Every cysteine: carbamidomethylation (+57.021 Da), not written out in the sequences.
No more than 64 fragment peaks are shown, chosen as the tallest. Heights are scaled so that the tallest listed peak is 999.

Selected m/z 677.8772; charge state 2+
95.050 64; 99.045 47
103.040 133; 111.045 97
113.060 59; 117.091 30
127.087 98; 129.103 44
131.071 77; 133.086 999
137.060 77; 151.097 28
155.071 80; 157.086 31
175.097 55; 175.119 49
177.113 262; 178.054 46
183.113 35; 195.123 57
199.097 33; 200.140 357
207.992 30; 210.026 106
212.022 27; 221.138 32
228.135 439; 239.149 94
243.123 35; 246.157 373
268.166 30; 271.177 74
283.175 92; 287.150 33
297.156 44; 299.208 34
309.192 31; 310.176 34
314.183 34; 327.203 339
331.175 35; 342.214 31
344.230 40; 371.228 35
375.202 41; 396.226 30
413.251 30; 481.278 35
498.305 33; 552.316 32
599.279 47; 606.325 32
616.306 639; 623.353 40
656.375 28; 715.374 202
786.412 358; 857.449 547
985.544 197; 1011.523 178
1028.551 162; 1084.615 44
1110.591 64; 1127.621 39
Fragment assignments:
- y1 +R, 175.119
- y2 +A, 246.157
- y6, 616.306
- y7 +V, 715.374
- y8 +A, 786.412
- y9 +A, 857.449
- y10 +K[+43.0058], 1028.551
- y11 +V, 1127.621
- b2 +NL, 228.135
- b3 +V, 327.203
- b4 +K[+43.0058], 498.305
- y6-NH3, 599.279
- y10-NH3, 1011.523
- y11-NH3, 1110.591
- b3-H2O, 309.192
- b3-NH3, 310.176
- b4-NH3, 481.278
- b5-NH3, 552.316
- b6-NH3, 623.353
- a2, 200.140
- a3, 299.208
- AVP internal, 268.166
- VK[+43.0058] internal, 271.177
- K[+43.0058]AA internal, 314.183
- VK[+43.0058]A internal, 342.214
- VK[+43.0058]AA internal, 413.251
Sequence: NLVK[+43.0058]AAVPSADAR (confidence 90%)
Molecular formula: C57H99N19O19
Monoisotopic mass: 1353.7365 Da
Error: +2.5 ppm
Intensity explained: 56%
Backbone bonds with an ion: 8 of 12
Protein's organism: Candidatus Nitrospira
Stretches of unproven order: N1-L2, P8-D11

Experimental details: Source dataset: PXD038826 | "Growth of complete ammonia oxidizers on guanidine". This sample is of Candidatus Nitrospira inopinata origin. The proteins had been digested by trypsin. Instrument used: Q Exactive HF. Fragmentation used: HCD.